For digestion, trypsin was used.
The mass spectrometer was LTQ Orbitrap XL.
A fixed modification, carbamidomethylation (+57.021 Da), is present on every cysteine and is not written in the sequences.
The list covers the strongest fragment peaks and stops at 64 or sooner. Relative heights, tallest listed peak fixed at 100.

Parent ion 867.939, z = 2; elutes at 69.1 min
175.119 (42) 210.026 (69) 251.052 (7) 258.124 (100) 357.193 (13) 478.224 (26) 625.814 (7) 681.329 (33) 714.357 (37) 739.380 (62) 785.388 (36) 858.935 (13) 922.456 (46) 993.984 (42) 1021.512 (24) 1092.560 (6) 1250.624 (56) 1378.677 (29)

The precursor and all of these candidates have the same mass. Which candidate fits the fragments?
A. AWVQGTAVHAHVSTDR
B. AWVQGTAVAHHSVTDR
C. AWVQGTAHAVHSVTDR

The answer is A. Count the b and y ions that match: 13 for A, 11 for B and 11 for C.

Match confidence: 99%
Annotation: 175.119 = y1+, 478.224 = y4+, 785.388 = y7+, 922.456 = y8+, 1092.560 = y10+, 1250.624 = y12+, 625.814 = y12++, 1378.677 = y13+, 739.380 = y14++, 258.124 = b2+, 357.193 = b3+, 714.357 = b7+, 1021.512 = b10+, 681.329 = y13-NH3++, 858.935 = precursor-H2O++